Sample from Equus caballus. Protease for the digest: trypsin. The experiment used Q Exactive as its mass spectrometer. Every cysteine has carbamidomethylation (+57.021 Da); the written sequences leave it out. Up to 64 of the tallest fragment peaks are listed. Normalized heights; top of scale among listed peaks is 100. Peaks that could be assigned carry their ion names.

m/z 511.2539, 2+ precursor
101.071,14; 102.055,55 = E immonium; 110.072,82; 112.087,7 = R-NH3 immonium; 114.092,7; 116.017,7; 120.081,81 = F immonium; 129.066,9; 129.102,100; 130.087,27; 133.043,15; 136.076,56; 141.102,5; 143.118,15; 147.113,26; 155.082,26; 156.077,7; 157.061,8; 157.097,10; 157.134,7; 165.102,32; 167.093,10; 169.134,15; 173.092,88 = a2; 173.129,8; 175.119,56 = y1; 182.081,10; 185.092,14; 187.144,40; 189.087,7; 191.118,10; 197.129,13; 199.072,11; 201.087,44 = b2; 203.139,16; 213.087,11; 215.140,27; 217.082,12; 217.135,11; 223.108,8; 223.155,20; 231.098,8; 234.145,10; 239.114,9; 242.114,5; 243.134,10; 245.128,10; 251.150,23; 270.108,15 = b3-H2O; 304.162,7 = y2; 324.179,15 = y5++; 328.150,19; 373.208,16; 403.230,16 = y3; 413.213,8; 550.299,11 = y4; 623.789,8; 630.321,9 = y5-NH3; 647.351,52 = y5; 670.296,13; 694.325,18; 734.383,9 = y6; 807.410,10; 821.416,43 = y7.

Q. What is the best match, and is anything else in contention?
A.
* AESSPFVER - very strong

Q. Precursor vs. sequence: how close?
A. Expected m/z 511.2511; deviation +5.5 ppm.

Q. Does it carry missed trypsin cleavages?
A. No site was missed.